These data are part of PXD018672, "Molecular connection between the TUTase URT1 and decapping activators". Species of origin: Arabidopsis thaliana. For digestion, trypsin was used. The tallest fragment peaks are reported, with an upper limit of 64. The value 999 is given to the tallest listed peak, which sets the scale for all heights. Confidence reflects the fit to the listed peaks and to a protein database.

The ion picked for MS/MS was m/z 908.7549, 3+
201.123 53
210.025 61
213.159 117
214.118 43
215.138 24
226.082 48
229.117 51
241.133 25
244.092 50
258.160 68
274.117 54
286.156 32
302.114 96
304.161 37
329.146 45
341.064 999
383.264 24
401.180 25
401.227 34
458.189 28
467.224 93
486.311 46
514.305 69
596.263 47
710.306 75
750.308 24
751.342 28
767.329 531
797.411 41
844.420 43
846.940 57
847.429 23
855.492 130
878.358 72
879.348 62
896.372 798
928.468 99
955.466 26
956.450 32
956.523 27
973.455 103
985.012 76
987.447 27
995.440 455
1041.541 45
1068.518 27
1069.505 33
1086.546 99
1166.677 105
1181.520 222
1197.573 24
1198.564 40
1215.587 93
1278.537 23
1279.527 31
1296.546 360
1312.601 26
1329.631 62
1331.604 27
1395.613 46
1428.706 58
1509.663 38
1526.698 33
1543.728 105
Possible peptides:
1. VLMGLTNDELENVDWVEGNEYER (99%)
Modifications: none
Formula: C117H178N30O43S
Explained intensity: 70%
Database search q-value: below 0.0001
Precursor neutral mass: 2723.243 Da
Residues the ladder does not order: V1-L2, M3-L5, T6-D8, E22-R23
Annotation:
201.123 53 int. VE-CO
210.025 61 ?
213.159 117 b2
214.118 43 int. NV
215.138 24 int. LT
226.082 48 int. EN-H2O
229.117 51 int. VE
241.133 25 ?
244.092 50 int. EN
258.160 68 int. WV-CO
274.117 54 int. DW-CO
286.156 32 int. WV
302.114 96 int. DW
304.161 37 y2
329.146 45 int. NVD
341.064 999 ?
383.264 24 ?
401.180 25 int. VDW
401.227 34 ?
458.189 28 int. ENVD
467.224 93 y3
486.311 46 a5
514.305 69 b5
596.263 47 y4
710.306 75 y5
750.308 24 y6-NH3
751.342 28 ?
767.329 531 y6
797.411 41 ?
844.420 43 b8
846.940 57 ?
847.429 23 ?
855.492 130 ?
878.358 72 y7-H2O
879.348 62 y7-NH3
896.372 798 y7
928.468 99 ?
955.466 26 ?
956.450 32 ?
956.523 27 ?
973.455 103 b9
985.012 76 ?
987.447 27 ?
995.440 455 y8
1041.541 45 ?
1068.518 27 ?
1069.505 33 ?
1086.546 99 b10
1166.677 105 ?
1181.520 222 y9
1197.573 24 b11-H2O
1198.564 40 b11-NH3
1215.587 93 b11
1278.537 23 y10-H2O
1279.527 31 y10-NH3
1296.546 360 y10
1312.601 26 b12-NH3
1329.631 62 b12
1331.604 27 ?
1395.613 46 y11
1428.706 58 b13
1509.663 38 y12
1526.698 33 b14-NH3
1543.728 105 b14